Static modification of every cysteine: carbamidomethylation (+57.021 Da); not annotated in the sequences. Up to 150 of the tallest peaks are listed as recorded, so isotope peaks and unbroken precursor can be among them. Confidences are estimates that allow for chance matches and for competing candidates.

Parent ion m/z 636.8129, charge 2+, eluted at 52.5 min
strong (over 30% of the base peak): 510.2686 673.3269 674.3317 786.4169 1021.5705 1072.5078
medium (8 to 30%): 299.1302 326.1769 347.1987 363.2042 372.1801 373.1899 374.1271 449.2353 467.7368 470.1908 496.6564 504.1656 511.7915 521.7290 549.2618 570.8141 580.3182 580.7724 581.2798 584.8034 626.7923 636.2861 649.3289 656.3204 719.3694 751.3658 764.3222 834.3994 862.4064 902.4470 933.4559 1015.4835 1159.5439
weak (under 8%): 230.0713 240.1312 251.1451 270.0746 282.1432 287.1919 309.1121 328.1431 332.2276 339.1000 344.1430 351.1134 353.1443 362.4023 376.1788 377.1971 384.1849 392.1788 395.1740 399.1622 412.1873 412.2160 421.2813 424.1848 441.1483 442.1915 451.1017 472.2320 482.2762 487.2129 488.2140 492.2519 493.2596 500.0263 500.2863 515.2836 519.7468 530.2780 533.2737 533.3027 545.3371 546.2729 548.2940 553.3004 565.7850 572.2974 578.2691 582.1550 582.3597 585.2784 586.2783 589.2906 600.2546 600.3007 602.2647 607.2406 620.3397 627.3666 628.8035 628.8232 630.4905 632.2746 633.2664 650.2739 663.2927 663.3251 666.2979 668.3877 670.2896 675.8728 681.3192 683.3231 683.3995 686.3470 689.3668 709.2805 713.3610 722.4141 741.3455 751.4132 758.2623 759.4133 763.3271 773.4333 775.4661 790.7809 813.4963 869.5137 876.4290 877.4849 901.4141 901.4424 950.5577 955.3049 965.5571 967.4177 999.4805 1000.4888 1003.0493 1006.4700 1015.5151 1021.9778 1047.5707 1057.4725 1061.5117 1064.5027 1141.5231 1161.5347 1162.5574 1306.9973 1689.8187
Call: LSGNDIYYTAR
P(correct): 0.99
Mods: none
Calculated monoisotopic mass: 1271.6146 Da
Explained intensity: 24%
Bonds covered: 8 of 10
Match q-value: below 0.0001
Measured neutral mass: 1271.611 Da
Peaks accounted for: 347.1987 -> y3, 510.2686 -> y4, 673.3269 -> y5, 786.4169 -> y6, 901.4424 -> y7, 1015.4835 -> y8, 1072.5078 -> y9, 1159.5439 -> y10, 487.2129 -> b5, 600.3007 -> b6, 492.2519 -> y4-18, 1141.5231 -> y10-18, 240.1312 -> b3-18, 470.1908 -> b5-17, 674.3317 -> y5 13C

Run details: Origin (species): Schizosaccharomyces pombe 927. Recorded for this sample: material: mitochondria; extract: anti-cMyc immunoprecipitate. The proteins underwent trypsin digestion. Spectra were acquired on timsTOF Pro.